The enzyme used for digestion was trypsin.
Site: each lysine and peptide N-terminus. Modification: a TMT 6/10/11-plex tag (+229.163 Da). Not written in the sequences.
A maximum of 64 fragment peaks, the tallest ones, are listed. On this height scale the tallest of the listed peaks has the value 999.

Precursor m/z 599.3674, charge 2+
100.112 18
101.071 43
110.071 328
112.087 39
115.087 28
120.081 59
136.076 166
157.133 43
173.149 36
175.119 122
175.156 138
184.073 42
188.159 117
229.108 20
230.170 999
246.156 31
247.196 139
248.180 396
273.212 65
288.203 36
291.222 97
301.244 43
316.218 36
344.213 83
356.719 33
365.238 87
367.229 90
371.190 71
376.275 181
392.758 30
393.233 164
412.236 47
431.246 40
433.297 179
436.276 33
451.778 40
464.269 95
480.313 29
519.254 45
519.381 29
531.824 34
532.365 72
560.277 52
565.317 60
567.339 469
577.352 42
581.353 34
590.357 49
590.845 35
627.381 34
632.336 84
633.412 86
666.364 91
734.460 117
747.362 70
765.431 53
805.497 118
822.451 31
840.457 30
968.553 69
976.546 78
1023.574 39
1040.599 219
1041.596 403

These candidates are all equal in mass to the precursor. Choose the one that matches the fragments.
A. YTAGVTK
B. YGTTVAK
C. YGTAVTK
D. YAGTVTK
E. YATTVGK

E, peptide YATTVGK. The b and y ion matches total 6 for A, 4 for B, 4 for C, 6 for D and 12 for E.

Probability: 99%
Assignments: whole tag at 230.17 | y1 at 376.28 | y2 at 433.30 | Imm-Y at 136.08 | b1 at 393.23 | y6 at 805.50 | y5 at 734.46 | b2 at 464.27 | b4 at 666.36 | a1 at 365.24 | y4 at 633.41 | y3 at 532.37 | b3 at 565.32 | b5 at 765.43 | parent-H2O²⁺ at 590.36 | a2 at 436.28 | b6 at 822.45